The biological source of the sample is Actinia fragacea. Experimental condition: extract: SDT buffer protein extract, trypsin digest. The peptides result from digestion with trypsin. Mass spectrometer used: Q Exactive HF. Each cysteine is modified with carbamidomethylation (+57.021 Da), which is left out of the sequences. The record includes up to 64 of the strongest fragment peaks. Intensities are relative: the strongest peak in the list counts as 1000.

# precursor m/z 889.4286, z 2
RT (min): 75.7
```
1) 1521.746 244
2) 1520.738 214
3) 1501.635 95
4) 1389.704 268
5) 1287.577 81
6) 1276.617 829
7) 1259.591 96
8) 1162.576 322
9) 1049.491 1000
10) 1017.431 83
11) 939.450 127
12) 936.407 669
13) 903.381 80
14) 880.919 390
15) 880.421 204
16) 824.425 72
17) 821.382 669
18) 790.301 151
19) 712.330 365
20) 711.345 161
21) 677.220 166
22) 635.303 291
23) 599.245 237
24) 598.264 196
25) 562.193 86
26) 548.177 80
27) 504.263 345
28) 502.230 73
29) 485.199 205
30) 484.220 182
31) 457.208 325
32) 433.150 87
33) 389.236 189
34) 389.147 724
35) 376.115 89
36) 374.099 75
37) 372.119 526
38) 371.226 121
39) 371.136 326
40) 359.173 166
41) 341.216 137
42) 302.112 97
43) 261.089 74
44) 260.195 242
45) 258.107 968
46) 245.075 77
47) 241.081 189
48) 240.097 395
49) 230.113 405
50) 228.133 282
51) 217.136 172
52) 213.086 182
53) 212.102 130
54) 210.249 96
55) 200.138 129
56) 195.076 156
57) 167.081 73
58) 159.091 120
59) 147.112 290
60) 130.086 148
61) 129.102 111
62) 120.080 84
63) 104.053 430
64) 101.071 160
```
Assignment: QEMINIIDWMDEIK
Confidence in the match: 0.99
Modifications: none; Formula: C78H124N18O25S2; Theoretical neutral mass: 1776.8426 Da; Mass error: +0.0 ppm; Explained intensity: 88%; Protein: Spectrin beta chain (LOC116290061, A0A6P8HCV3); Peptide ends: one end was not made by the enzyme; Residues whose order the peaks leave open: Q1-E2
Interpreted peaks: 101.071 is a1 | 104.053 is imm(M) | 129.102 is y1-H2O | 130.086 is y1-NH3 | 147.112 is y1 | 159.091 is imm(W) | 200.138 is internal IN-CO | 228.133 is internal IN | 230.113 is a2 | 240.097 is b2-H2O | 241.081 is b2-NH3 | 245.075 is internal DE | 258.107 is b2 | 260.195 is y2 | 261.089 is internal EM | 302.112 is internal DW | 341.216 is internal INI | 359.173 is internal MIN | 371.136 is b3-H2O | 371.226 is y3-H2O | 372.119 is b3-NH3 | 376.115 is internal MDE | 389.147 is b3 | 389.236 is y3 | 433.150 is internal DWM | 484.220 is b4-H2O | 485.199 is b4-NH3 | 502.230 is b4 | 504.263 is y4 | 548.177 is internal DWMD | 562.193 is internal WMDE | 598.264 is b5-H2O | 599.245 is b5-NH3 | 635.303 is y5 | 711.345 is b6-H2O | 712.330 is b6-NH3 | 821.382 is y6 | 824.425 is b7-H2O | 880.421 is precursor-H2O(2+) | 880.919 is precursor-H2O(2+)+i | 936.407 is y7 | 939.450 is b8-H2O | 1049.491 is y8 | 1162.576 is y9 | 1259.591 is y10-NH3 | 1276.617 is y10 | 1389.704 is y11 | 1501.635 is b12-NH3 | 1520.738 is y12 | 1521.746 is y12+i